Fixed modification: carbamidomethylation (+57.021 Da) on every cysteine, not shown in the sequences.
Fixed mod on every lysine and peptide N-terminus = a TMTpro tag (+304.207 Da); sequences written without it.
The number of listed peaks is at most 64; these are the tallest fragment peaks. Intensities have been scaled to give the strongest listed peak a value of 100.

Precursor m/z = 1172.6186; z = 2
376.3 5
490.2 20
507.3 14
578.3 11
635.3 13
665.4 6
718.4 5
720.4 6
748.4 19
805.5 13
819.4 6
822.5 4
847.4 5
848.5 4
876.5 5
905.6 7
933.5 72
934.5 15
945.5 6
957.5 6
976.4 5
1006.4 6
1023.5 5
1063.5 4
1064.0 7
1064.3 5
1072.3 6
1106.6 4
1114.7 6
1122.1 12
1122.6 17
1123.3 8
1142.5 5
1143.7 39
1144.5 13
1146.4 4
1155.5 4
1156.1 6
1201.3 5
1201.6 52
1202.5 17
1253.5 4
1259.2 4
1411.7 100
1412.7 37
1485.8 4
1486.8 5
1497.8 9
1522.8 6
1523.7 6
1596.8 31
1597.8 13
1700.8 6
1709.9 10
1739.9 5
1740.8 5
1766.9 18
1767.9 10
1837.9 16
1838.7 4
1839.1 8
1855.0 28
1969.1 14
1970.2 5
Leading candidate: AMAGLGQPLPQEELDAMIR
How sure: secure
Modified residues: only the fixed ones | Formula: C95[13C]7H171N25[15N]2O31S2 | Monoisotopic mass: 2343.2251 Da | Mass error: -1.1 ppm | Share of listed intensity explained: 78% | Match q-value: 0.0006 | Observed mass: 2343.223 Da | Termini: one end was not made by the enzyme | Residues whose order the peaks leave open: P8-L9, P10-Q11, A16-R19
Assignments: y4 (490.2); y6 (718.4); y7 (847.4); y8 (976.4); y10 (1201.6); y12 (1411.7); y14 (1596.8); y15 (1709.9); y16 (1766.9); y17 (1837.9); y18 (1969.1); b1 (376.3); b2 (507.3); b3 (578.3); b4 (635.3); b5 (748.4); b6 (805.5); b7 (933.5); b9 (1143.7); b12 (1497.8); b14 (1739.9); b15 (1855.0); y13-NH3 (1522.8); a5 (720.4); a7 (905.6); b7 isotope (934.5); b9 isotope (1144.5); y10 isotope (1202.5); y12 isotope (1412.7); y13-NH3 isotope (1523.7); y14 isotope (1597.8); b14 isotope (1740.8); y16 isotope (1767.9); y18 isotope (1970.2)

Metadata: In terms of species, the sample is from Macaca mulatta. Seminal fluid proteins digested on S-Trap micro with trypsin, labelled with TMTpro 18-plex in two plexes with pooled references; 2D reversed-phase fractionation (20 fractions), 140-min LC, Orbitrap Fusion SPS-MS3. Recorded for this sample: run type: fraction series; material: seminal fluid; mixed conditions: pre-THC, moderate THC, heavy THC and post-discontinuation samples plus pooled reference. Proteins were cut into peptides with trypsin. The peptides were measured on Orbitrap Fusion. Fragment masses are of low resolution, good to about 0.5 m/z.